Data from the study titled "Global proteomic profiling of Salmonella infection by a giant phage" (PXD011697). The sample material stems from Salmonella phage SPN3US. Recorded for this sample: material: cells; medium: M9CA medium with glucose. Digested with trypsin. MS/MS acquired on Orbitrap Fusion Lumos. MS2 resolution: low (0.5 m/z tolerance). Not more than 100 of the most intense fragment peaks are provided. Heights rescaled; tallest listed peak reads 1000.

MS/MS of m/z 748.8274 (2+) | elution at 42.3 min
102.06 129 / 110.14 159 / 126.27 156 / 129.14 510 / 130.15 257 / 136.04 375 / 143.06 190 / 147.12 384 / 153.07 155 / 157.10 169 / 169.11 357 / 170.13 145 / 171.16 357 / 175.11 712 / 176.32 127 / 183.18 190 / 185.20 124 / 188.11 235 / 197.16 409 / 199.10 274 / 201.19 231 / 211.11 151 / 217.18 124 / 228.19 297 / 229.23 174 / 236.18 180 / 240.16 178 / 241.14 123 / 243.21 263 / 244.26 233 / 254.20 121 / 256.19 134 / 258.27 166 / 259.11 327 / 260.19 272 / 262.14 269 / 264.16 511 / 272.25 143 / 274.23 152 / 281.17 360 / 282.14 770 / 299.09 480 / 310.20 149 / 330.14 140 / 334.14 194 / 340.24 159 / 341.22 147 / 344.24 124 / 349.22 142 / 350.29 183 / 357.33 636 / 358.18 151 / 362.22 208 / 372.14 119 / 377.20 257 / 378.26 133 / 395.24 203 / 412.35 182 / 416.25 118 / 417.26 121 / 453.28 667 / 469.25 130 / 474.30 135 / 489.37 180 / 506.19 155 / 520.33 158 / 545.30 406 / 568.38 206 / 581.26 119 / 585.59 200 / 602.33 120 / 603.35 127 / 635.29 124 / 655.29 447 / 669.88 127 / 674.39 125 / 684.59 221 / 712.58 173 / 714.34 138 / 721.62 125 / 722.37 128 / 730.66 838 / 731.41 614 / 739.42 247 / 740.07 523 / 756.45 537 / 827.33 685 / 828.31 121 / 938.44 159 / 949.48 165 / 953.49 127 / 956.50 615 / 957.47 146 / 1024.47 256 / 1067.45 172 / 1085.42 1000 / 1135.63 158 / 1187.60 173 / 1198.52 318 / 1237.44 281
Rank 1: (+42.01)-QQIEEATSDYDR
How sure: fairly confident
Modified residues: acetylation on the N-terminus; Theoretical neutral mass: 1495.6427 Da; Mass error: -1.6 ppm; Intensity explained: 36%; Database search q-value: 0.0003
Peak identities:
- imm(Y), 136.04
- a1, 143.06
- y1-H2O, 157.10
- b1, 171.16
- y1, 175.11
- b2-H2O, 281.17
- b2-NH3, 282.14
- b2, 299.09
- b3-NH3, 395.24
- b3, 412.35
- y3, 453.28
- y4, 568.38
- y5, 655.29
- precursor-H2O²⁺, 740.07
- y6, 756.45
- y7, 827.33
- y7 isotope, 828.31
- y8, 956.50
- y8 isotope, 957.47
- y9-H2O, 1067.45
- y9, 1085.42
- y10, 1198.52